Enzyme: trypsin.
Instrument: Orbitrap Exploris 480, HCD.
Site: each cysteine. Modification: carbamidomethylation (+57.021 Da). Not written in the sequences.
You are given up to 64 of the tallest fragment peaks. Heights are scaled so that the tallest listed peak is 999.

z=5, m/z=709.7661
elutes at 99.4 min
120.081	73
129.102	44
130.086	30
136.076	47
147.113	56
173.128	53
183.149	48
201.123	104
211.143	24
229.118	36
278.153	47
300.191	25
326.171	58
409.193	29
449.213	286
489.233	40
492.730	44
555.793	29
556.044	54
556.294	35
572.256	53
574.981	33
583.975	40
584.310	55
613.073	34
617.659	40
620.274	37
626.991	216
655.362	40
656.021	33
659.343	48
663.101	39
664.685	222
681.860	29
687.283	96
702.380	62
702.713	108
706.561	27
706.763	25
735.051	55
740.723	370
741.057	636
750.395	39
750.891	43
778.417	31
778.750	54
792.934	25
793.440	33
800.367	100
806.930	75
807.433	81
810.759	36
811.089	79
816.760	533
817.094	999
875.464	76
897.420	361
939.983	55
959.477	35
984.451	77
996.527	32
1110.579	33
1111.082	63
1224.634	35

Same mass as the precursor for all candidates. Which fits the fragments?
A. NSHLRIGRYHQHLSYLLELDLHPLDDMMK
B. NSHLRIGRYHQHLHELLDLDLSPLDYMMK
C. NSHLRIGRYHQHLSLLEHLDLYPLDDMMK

The answer is B, NSHLRIGRYHQHLHELLDLDLSPLDYMMK. Matched b and y ions stand at 8 for A, 24 for B and 8 for C.

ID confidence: 99%
Annotated peaks: 147.113 y1 | 278.153 y2 | 409.193 y3 | 572.256 y4 | 687.283 y5 | 800.367 y6 | 897.420 y7 | 449.213 y7^2+ | 984.451 y8 | 492.730 y8^2+ | 681.860 b11^2+ | 750.395 b12^2+ | 806.930 b13^2+ | 875.464 b14^2+ | 583.975 b14^3+ | 939.983 b15^2+ | 626.991 b15^3+ | 996.527 b16^2+ | 664.685 b16^3+ | 702.380 b17^3+ | 1110.579 b18^2+ | 740.723 b18^3+ | 1224.634 b20^2+ | 816.760 b20^3+ | 129.102 y1-H2O | 130.086 y1-NH3 | 173.128 internal LS-CO | 183.149 internal PL-CO | 201.123 internal LS | 211.143 internal PL | 229.118 internal LD | 326.171 internal PLD | 489.233 internal PLDY | 620.274 internal PLDYM | 136.076 immonium Y | 584.310 b14^3+ 13C | 702.713 b17^3+ 13C | 741.057 b18^3+ 13C | 750.891 b12^2+ 13C | 807.433 b13^2+ 13C | 817.094 b20^3+ 13C | 1111.082 b18^2+ 13C